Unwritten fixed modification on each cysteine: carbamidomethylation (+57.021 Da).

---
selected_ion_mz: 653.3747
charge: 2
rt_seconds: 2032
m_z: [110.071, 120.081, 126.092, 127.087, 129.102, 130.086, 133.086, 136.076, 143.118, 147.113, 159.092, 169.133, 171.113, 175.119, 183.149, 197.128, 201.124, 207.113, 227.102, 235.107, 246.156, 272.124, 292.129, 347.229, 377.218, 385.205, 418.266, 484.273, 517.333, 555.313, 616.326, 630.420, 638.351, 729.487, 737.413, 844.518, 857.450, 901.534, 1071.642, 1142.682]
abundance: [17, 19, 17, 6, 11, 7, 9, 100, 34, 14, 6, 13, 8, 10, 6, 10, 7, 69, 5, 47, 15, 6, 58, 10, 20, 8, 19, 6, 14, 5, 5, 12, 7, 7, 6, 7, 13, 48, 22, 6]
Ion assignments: y1 147.113; y3 347.229; y4 418.266; y5 517.333; y6 630.420; y7 729.487; y8 844.518; y9 901.534; y11 1071.642; y12 1142.682; b2 235.107; b3 292.129; y1-18 129.102; y1-17 130.086; a2 207.113; int GI-28 143.118; int GI 171.113; int TV 201.124; int GDV 272.124; int IGDV 385.205; imm(Y) 136.076
Call: YAGIGDVIVATVK (firm, 99%)
Chemical formula: C60H100N14O18; Error: +0.6 ppm; Share of listed intensity explained: 72%; Backbone bonds with an ion: 11 of 12; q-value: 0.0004; Protein's organism: Streptomyces coelicolor; Residues whose order the peaks leave open: T11-V12

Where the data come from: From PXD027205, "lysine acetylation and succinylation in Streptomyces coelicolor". The sample material stems from Streptomyces coelicolor. Experimental condition: strain: M145; material: mycelium cells; medium: TSB with 50 mM glucose; time: log phase, 2 days. The proteins were cleaved with trypsin. The spectra come from Q Exactive HF-X, and fragmentation was by HCD.